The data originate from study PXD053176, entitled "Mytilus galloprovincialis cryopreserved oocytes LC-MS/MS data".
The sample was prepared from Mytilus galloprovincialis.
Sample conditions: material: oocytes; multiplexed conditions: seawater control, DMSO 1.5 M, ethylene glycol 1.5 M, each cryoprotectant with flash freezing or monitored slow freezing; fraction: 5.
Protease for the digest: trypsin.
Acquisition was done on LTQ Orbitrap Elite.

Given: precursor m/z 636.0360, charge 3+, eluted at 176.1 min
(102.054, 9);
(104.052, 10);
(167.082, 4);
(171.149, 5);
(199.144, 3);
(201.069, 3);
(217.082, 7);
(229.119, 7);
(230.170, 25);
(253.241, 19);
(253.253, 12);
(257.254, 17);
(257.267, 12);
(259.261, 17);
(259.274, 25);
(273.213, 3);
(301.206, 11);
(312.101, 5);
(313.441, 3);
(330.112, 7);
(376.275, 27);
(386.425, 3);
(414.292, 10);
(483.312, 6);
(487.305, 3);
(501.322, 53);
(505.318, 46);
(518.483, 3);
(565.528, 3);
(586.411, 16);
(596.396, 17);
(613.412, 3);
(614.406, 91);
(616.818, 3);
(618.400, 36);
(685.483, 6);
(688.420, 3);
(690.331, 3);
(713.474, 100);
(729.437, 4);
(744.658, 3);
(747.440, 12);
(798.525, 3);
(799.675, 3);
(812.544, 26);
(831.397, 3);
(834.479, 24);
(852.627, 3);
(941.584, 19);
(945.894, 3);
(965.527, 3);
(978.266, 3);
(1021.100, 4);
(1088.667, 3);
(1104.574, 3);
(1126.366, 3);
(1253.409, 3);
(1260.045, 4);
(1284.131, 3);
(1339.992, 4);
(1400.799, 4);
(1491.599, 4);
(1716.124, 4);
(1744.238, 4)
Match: (tmt)-AISIVVEMSELEK(tmt) (0.99)
PTMs: a TMT 6/10/11-plex tag on the N-terminus and a TMT 6/10/11-plex tag on K13
Chemical formula: C79[13C]8H150N16[15N]2O26S
Calculated monoisotopic mass: 1905.0898 Da
Precursor mass error: -1.9 ppm
Explained intensity: 73%
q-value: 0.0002
Protein: Vitellogenin (MGAL_10B083961, A0A8B6F3S5)
Residues: 1614-1626
Organism: Mytilus galloprovincialis
Neutral mass: 1905.086 Da
Order not shown by the fragments: none
Explained peaks: 713.474: b5, 614.406: b4, 501.322: b3, 505.318: y2, 618.400: y3, 376.275: y1, 812.544: b6, 230.170: intact tag, 834.479: y5, 941.584: b7, 596.396: b4-H2O, 586.411: a4, 747.440: y4, 301.206: b1, 414.292: b2, 104.052: imm(M), 102.054: imm(E), 229.119: int. VE, 217.082: int. SE, 685.483: a5, 483.312: b3-H2O, 171.149: int. VV-CO, 729.437: y4-H2O, 199.144: int. VV, 487.305: y2-H2O, 273.213: a1